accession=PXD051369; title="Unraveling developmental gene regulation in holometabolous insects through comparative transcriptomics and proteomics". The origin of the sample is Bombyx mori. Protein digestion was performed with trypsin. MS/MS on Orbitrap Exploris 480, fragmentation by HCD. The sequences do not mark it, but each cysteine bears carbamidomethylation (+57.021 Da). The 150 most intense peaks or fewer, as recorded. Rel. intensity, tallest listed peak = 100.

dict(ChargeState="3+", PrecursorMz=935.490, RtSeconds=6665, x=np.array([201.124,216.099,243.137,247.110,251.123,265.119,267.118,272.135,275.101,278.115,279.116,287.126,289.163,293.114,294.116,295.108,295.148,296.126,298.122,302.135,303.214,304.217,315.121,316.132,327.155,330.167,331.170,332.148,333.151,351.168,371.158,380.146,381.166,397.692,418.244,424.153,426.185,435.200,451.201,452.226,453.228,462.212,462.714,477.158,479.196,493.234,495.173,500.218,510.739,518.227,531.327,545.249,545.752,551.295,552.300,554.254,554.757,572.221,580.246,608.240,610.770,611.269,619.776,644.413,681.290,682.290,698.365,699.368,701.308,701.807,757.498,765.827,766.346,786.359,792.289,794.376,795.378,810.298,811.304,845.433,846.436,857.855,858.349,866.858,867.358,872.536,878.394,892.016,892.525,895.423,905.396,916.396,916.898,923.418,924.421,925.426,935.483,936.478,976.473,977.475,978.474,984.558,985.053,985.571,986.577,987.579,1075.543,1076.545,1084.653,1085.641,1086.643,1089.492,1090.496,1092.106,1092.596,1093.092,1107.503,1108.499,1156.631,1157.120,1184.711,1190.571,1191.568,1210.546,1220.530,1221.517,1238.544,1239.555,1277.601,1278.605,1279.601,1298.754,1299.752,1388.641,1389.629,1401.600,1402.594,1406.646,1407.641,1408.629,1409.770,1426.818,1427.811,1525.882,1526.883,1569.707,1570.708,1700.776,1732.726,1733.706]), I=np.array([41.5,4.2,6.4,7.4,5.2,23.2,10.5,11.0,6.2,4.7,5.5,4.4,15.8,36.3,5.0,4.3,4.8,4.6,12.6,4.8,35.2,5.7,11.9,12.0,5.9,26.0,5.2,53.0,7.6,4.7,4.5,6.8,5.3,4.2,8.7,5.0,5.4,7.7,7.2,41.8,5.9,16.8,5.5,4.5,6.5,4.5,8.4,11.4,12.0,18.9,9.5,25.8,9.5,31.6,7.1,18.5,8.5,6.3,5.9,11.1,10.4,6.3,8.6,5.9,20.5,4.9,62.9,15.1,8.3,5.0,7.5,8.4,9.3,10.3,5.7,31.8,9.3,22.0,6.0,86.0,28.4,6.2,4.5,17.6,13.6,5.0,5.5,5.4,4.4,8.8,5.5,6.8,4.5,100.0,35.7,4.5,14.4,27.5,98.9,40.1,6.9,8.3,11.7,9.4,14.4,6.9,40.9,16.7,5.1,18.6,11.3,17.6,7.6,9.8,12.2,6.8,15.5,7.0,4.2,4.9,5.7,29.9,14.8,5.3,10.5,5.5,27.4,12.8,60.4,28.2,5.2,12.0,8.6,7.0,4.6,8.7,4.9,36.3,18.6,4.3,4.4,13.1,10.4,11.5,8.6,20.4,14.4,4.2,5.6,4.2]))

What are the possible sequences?
SLEYESQGQGSIVQNVVNN(+0.98)LIIDKR
How sure: probable, 90%
Next best: SLEYESQGQGSIVQNVVN(+0.98)NLIIDKR (unlikely, 10%)
These differ only in where the modification sits.

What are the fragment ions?
y2 (303.214), y3 (418.244), y4 (531.327), y5 (644.413), y6 (757.498), y7 (872.536), y8 (986.577), y9 (1085.641), y10 (1184.711), y11 (1298.754), y12 (1426.818), y13 (1525.882), y16++ (892.016), y18++ (984.558), y20++ (1092.106), y21++ (1156.631), b2 (201.124), b3 (330.167), b4 (493.234), y12-NH3 (1409.770), y2 isotope (304.217), b3 isotope (331.170), y16++ isotope (892.525), y18++ isotope (985.053), y8 isotope (987.579), y9 isotope (1086.643), y11 isotope (1299.752), y12 isotope (1427.811), y13 isotope (1526.883)

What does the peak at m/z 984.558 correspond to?
m/z 984.558: y18++, the last 18 residues (GQGSIVQNVVNNLIIDKR), charge 2+.

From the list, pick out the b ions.
b2, b3 and b4.

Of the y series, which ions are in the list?
y2, y3, y4, y5, y6, y7, y8, y9, y10, y11, y12, y13, y16, y18, y20 and y21.

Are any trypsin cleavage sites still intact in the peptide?
1, after K24.